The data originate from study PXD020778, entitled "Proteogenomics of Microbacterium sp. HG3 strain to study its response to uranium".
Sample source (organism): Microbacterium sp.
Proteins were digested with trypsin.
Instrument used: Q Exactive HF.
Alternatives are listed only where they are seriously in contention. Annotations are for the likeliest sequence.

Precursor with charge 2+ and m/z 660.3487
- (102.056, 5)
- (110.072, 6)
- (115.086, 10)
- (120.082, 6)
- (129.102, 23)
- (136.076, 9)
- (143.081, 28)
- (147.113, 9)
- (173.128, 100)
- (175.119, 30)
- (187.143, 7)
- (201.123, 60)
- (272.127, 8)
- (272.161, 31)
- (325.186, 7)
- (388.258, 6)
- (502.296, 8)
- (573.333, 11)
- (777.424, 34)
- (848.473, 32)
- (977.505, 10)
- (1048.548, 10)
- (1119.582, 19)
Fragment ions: 147.113 [y1]; 388.258 [y4]; 502.296 [y5]; 573.333 [y6]; 777.424 [y8]; 848.473 [y9]; 977.505 [y10]; 1048.548 [y11]; 1119.582 [y12]; 201.123 [b2]; 272.161 [b3]; 129.102 [y1-H2O]; 325.186 [b4-H2O]; 173.128 [a2]; 115.086 [int AA-CO]; 143.081 [int AA]; 102.056 [E immonium]; 120.082 [F immonium]
Best candidate: SIAAEAGFANGALK, confident, 99%
Mods: none
Molecular formula: C58H94N16O19
Cleavages seen: 9 of 13
Neutral mass: 1318.683 Da
Order taken from the database: S1-I2, G7-F8, G11-L13